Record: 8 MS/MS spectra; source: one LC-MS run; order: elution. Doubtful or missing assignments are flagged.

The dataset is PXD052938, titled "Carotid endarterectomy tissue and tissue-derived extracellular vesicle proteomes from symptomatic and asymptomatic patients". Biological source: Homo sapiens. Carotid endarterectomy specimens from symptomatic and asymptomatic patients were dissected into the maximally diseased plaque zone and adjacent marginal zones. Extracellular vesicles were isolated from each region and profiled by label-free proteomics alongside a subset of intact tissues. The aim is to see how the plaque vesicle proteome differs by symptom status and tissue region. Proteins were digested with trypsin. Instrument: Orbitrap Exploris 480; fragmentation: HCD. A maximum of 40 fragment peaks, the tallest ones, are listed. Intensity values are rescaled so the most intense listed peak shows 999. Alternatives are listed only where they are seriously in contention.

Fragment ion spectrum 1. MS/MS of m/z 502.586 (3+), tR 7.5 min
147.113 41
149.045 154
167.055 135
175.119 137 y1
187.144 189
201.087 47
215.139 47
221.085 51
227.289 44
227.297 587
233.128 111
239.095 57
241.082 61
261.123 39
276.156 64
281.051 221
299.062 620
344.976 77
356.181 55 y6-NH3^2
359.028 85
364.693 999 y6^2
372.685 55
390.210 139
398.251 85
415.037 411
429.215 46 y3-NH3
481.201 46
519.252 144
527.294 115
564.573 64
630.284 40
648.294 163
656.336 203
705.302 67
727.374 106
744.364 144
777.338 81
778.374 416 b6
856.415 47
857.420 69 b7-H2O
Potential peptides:
- RYIETDPANRDR (prob. 30%)
Likely co-fragmented peptide: RQLEEAEEESQR (3+, m/z 501.91): 390.21 -> y3, 398.25 -> b3, 519.25 -> y4, 527.29 -> b4, 648.29 -> y5, 656.34 -> b5, 727.37 -> b6, 777.34 -> y6, 856.42 -> b7

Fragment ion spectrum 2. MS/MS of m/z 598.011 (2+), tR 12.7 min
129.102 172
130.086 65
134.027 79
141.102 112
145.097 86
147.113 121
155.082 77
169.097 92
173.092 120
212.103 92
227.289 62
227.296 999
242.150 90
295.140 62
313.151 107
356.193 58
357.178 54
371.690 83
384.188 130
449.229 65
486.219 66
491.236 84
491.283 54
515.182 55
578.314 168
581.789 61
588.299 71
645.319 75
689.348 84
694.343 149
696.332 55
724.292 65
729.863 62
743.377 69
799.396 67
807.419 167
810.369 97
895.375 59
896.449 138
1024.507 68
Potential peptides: unknown

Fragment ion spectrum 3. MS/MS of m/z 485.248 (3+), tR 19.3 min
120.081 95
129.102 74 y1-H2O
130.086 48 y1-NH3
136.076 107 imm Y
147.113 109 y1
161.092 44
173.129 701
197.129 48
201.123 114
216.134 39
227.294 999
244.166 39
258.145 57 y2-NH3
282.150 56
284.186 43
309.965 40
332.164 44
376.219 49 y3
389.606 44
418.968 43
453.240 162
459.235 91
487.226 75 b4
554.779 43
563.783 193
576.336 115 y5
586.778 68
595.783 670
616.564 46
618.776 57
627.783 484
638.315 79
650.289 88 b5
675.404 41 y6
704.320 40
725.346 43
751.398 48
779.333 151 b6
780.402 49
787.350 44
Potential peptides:
- NRESYEVSLTQK (prob. 95%)
Calculated monoisotopic mass: 1452.7209 Da
Intensity explained: 17%
Protein match: OCIA domain-containing protein 1 (OCIAD1, Q9NX40)
Protein positions: 206-217

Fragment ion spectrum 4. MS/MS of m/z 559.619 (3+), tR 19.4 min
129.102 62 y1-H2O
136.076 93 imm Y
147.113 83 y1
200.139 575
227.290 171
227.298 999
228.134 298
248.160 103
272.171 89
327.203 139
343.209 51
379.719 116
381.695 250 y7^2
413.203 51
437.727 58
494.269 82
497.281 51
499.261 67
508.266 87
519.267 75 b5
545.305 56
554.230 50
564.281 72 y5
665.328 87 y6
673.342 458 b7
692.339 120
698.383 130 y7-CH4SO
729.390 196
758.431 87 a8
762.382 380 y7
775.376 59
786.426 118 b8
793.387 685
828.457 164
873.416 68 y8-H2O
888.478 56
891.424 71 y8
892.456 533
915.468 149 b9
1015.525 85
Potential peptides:
- ARAYGPGIEPTGNM[Oxidation]VK (prob. 90%)
Calculated monoisotopic mass: 1675.8352 Da
Intensity explained: 31%
Protein match: Filamin-A (FLNA, P21333)
Protein positions: 284-299

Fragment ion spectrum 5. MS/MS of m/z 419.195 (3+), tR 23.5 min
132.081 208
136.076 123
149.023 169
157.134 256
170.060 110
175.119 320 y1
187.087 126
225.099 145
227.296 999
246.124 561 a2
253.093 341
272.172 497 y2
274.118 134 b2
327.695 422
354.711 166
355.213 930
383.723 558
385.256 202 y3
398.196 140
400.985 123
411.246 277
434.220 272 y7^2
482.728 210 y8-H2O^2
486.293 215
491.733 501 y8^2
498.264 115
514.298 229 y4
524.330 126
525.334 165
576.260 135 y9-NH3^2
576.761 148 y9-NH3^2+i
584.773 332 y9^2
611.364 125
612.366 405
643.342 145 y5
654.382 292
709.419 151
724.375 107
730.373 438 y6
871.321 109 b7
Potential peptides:
- SWDHSEELPR (prob. 99%)
Calculated monoisotopic mass: 1254.5629 Da
Intensity explained: 38%
Protein match: Vinexin (SORBS3, O60504)
Protein positions: 197-206

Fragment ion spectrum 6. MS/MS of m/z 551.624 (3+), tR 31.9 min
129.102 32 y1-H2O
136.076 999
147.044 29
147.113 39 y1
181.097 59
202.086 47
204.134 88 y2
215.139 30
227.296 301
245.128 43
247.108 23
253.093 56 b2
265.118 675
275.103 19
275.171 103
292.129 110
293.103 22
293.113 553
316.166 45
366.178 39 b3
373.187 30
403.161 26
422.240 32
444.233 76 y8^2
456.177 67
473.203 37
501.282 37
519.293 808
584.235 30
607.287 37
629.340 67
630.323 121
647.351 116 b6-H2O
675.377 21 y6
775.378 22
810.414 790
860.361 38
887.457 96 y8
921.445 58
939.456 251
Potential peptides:
- DHLISVTPDSIRDGK (prob. 90%)
Calculated monoisotopic mass: 1651.8529 Da
Intensity explained: 9%
Protein match: Inter-alpha-trypsin inhibitor heavy chain H5 (ITIH5, Q86UX2)
Protein positions: 345-359
Likely co-fragmented peptide: YEYQPFAGK (2+, m/z 551.76): 275.17 -> y3, 293.11 -> b2, 422.24 -> y4, 456.18 -> b3, 519.29 -> y5, 584.24 -> b4, 810.41 -> y7, 939.46 -> y8

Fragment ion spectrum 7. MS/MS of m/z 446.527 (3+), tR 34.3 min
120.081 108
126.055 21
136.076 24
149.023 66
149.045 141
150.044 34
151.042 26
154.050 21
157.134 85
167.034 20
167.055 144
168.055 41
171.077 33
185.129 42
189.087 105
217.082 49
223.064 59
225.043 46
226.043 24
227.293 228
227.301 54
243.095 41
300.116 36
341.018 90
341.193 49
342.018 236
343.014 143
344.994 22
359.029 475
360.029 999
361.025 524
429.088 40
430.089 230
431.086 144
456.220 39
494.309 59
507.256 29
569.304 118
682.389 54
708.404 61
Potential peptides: unassigned

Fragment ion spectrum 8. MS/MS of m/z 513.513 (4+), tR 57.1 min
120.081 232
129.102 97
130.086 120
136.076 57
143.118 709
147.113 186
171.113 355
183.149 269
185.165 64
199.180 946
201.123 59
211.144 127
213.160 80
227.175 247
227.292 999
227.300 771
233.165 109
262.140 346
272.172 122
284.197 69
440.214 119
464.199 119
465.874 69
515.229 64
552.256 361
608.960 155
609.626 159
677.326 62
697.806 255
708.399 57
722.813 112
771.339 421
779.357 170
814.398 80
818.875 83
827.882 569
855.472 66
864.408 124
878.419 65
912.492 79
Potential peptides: no peptide assigned